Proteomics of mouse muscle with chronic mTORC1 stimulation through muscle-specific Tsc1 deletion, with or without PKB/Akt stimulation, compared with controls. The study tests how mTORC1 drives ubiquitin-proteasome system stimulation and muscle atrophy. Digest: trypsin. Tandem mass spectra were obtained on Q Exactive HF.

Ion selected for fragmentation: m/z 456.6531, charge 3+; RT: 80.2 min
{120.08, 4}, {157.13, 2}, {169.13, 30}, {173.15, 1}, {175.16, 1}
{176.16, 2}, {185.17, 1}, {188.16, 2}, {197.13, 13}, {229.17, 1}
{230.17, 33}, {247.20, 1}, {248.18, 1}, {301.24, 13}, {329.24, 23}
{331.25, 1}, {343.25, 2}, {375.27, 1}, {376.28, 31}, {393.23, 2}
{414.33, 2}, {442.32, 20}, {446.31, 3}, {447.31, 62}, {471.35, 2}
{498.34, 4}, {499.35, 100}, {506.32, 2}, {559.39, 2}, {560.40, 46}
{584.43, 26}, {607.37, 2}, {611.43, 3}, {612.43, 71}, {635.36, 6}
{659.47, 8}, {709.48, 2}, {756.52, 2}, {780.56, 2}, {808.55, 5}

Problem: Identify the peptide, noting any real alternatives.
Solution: {"(tmt)-VLGIPVIAK(tmt)": "99%"}

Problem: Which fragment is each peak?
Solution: b3 at 499.35, b4 at 612.43, y2 at 447.31, y3 at 560.40, intact tag at 230.17, y1 at 376.28, internal PV-CO at 169.13, a4 at 584.43, b1 at 329.24, b2 at 442.32, a1 at 301.24, internal PV at 197.13, y4 at 659.47, b6 at 808.55, y5 at 756.52, b5 at 709.48, a3 at 471.35, a6 at 780.56, a2 at 414.33

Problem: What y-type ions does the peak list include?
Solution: y1, y2, y3, y4 and y5.

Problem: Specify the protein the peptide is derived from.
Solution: Titin (Ttn, A2ASS6), residues 26087 to 26095.

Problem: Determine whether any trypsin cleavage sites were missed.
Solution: No missed sites.

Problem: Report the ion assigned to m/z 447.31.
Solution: Peak at m/z 447.31, assigned y2: the last 2 residues (AK), charge 1+.